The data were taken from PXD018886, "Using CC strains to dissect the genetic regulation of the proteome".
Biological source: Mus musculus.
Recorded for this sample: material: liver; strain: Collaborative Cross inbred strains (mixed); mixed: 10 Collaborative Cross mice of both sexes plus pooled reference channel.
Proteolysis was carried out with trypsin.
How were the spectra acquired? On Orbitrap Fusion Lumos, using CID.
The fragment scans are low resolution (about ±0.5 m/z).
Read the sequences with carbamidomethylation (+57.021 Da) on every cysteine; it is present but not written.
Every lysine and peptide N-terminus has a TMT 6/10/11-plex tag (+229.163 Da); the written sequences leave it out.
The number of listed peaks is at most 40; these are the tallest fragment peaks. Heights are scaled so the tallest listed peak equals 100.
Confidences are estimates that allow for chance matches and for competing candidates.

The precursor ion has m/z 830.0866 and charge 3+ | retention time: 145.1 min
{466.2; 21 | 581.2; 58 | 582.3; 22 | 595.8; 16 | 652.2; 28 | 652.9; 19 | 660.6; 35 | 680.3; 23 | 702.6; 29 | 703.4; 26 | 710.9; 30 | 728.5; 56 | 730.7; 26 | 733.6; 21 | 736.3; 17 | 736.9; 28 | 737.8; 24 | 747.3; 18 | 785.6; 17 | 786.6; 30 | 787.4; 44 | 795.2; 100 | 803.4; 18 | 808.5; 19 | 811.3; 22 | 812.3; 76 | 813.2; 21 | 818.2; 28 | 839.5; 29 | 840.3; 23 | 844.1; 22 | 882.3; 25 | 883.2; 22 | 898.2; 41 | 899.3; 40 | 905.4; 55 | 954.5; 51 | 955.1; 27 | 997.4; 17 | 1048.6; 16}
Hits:
1. TGM(ox)VLLCGEITSVAMVDYQR (medium, 80%)
2. TGMVLLCGEITSVAM(ox)VDYQR (very low, 5%)
Protein's organism: Mus musculus
Explained peaks under the best match: y3 +YQR at 466.2 | y4 +D at 581.2 | y5 +V at 680.3 | y6 +M at 811.3 | y7 +A at 882.3 | b5 at 747.3 | b10^2 at 660.6 | b11^2 +T at 710.9 | b14^2 +SVA at 839.5 | b15^2 +M at 905.4 | b16^2 +V at 954.5 | y4 iso1 at 582.3